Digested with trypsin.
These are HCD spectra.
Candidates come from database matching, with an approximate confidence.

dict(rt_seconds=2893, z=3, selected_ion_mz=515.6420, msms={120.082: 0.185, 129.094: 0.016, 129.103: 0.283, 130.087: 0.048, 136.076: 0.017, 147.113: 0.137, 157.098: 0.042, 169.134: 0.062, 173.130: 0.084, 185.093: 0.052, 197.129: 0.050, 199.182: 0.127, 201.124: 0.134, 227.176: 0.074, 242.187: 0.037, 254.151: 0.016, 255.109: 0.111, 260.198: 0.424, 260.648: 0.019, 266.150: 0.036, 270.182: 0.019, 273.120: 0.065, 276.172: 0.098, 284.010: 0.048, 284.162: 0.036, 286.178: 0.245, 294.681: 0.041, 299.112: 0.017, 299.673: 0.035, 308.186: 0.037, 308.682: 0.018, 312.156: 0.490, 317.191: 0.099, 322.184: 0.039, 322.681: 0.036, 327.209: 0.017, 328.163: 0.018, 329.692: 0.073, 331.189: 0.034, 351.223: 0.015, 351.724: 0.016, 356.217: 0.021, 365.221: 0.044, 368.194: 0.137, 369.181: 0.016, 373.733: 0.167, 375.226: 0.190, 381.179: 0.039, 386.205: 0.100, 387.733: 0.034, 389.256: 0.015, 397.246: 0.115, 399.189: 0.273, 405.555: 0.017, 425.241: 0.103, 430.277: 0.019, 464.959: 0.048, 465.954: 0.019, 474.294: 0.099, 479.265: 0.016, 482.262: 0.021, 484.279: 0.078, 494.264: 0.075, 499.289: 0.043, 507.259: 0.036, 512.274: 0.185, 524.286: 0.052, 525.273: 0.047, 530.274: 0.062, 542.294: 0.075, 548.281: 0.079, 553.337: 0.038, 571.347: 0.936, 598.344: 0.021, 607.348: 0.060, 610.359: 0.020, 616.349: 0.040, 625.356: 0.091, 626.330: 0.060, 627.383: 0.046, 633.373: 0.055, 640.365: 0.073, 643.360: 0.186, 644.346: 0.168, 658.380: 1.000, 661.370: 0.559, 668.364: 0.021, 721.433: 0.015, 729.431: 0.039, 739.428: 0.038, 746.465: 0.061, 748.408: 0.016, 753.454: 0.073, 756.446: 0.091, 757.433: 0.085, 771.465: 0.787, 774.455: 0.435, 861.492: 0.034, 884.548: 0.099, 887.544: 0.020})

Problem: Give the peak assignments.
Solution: y1 +K 147.113, y2 +I 260.198, y3 +D 375.226, y4 +V 474.294, y5 +P 571.347, y5^2 286.178, y6 +S 658.380, y6^2 329.692, y7 +L 771.465, y8 +I 884.548, b2 +FK 276.172, b5 +NGT 548.281, b6 +L 661.370, b6^2 331.189, b7 +I 774.455, b7^2 387.733, b8 +L 887.544, b12^2 643.360, y1-H2O 129.103, y1-NH3 130.087, y2-H2O 242.187, y5-H2O 553.337, y6-H2O 640.365, y7-H2O 753.454, b5-H2O 530.274, b6-NH3 644.346, b6-H2O^2 322.184, b7-H2O 756.446, b7-NH3 757.433, a6 633.373, internal SP-CO 157.098, internal PV-CO 169.134, internal LS-CO 173.130, internal SP 185.093, internal PV 197.129, internal LI-CO 199.182, internal LS 201.124, internal LI 227.176, internal NGT-H2O 255.109, internal SPV-H2O 266.150, internal NGT 273.120, internal SPV 284.162, internal PVD 312.156, internal NGTL 386.205, internal LSPV 397.246, internal SPVD 399.189, internal PVDI 425.241, immonium F 120.082

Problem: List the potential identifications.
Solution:
1) FKNGTLILSPVDIK [near certain, 99%]

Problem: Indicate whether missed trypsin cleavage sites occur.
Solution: 1, after K2.

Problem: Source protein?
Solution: 40S small subunit processome assembly factor 1 (FSAF1, Q8NDD1), residues 271 to 284.

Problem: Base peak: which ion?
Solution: At m/z 658.380 the ion is y6, which denotes the last 6 residues (SPVDIK), charge 1+.